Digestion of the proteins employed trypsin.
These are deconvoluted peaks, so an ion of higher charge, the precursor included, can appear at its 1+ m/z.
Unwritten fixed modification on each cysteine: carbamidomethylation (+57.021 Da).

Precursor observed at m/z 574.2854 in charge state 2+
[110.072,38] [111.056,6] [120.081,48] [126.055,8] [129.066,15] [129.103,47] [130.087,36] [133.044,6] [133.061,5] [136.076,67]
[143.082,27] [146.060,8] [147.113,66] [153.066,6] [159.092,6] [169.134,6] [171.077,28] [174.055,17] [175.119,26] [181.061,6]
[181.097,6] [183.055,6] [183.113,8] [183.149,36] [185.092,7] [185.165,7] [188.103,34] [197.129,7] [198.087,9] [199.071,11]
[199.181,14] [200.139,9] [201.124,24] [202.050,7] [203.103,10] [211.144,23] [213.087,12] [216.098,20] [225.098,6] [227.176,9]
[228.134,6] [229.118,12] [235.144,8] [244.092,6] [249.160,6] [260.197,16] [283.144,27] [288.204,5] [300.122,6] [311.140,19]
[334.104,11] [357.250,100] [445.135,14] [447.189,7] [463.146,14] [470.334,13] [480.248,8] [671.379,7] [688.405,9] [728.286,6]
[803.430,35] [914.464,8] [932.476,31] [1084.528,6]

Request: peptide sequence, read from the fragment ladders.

Charge 2+ and m/z 574.2854 put the neutral mass of the precursor at 1146.556 Da.

The y series goes from the C-terminus, and its starting value is water plus a proton (19.018):
y1 147.113: +128.095 = K
y2 260.197: +113.084 = L/I
y3 357.250: +97.053 = P
y4 470.334: +113.084 = L/I
y? 688.405: +218.071 = perhaps A + M(+15.99), or M + S (order unknown)
y? 803.430: +115.025 = D
y? 932.476: +129.046 = E
Last y ion to whole peptide (MH+): 215.09 = perhaps N + T, or Q + S (order unknown)

These singly charged ions give only part of the sequence: [gap 215.09]ED[gap 218.071]LPLK. Each L may be isoleucine.

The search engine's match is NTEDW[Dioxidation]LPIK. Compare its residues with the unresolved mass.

Gap 215.09 -> NT (215.091)
Gap 218.071 -> W[Dioxidation] (218.069)
Total: 1146.556 Da calculated, 1146.556 Da from the precursor.

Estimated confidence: good
Assigned peaks: 357.250 -> y3, 147.113 -> y1, 129.103 -> y1-H2O, 130.087 -> y1-NH3, 803.430 -> y6, 188.103 -> a2, 932.476 -> y7, 216.098 -> b2, 260.197 -> y2, 463.146 -> internal EDW[Dioxidation], 445.135 -> internal EDW[Dioxidation]-H2O, 470.334 -> y4, 199.071 -> b2-NH3, 688.405 -> y5, 198.087 -> b2-H2O, 914.464 -> y7-H2O, 671.379 -> y5-NH3, 447.189 -> internal DW[Dioxidation]L, 159.092 -> immonium W